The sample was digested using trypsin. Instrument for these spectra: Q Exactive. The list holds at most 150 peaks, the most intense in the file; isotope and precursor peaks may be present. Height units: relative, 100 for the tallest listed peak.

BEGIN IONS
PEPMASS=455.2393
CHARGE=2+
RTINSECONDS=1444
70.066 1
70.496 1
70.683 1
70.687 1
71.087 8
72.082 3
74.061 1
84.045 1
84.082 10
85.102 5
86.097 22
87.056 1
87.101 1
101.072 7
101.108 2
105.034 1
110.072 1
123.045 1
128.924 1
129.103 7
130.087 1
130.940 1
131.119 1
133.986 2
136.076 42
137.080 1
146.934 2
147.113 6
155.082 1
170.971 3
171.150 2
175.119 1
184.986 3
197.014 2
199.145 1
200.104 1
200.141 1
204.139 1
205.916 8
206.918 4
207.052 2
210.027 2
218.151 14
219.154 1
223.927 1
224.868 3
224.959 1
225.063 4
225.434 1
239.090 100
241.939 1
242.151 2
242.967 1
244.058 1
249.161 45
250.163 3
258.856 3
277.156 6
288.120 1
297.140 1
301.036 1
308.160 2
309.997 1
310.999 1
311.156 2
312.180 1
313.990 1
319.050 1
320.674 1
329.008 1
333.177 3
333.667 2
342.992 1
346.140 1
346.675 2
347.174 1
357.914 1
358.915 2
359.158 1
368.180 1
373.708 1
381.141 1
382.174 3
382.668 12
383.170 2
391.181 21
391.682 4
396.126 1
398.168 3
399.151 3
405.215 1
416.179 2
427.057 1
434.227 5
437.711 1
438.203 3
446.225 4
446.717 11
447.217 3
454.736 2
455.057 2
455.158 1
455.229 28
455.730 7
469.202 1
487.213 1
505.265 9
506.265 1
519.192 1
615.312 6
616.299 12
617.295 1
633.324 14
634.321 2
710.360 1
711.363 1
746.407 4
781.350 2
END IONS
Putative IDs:
  YIQATDAK [secure]
Elemental formula: C40H64N10O14
Calculated mass: 908.4603 Da
Error: +4.1 ppm
Backbone bonds with an ion: 7 of 7
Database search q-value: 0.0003
Stretches of unproven order: none
Assigned peaks:
- imm. T, 74.061
- imm. Q-NH3, 84.045
- imm. K-NH3, 84.082
- imm. L/I, 86.097
- imm. L/I isotope, 87.101
- imm. Q, 101.072
- imm. K, 101.108
- y1-H2O, 129.103
- y1-NH3, 130.087
- imm. Y, 136.076
- imm. Y isotope, 137.080
- y1, 147.113
- internal QA, 200.104
- y2-H2O, 200.141
- y2, 218.151
- y2 isotope, 219.154
- internal IQ, 242.151
- a2, 249.161
- a2 isotope, 250.163
- b2, 277.156
- internal ATD, 288.120
- y6-H2O++, 308.160
- y3, 333.177
- internal ATDA, 359.158
- y7++, 373.708
- b3, 405.215
- internal QATD, 416.179
- y4, 434.227
- y5, 505.265
- y5 isotope, 506.265
- y6-H2O, 615.312
- y6-NH3, 616.299
- y6, 633.324
- y7, 746.407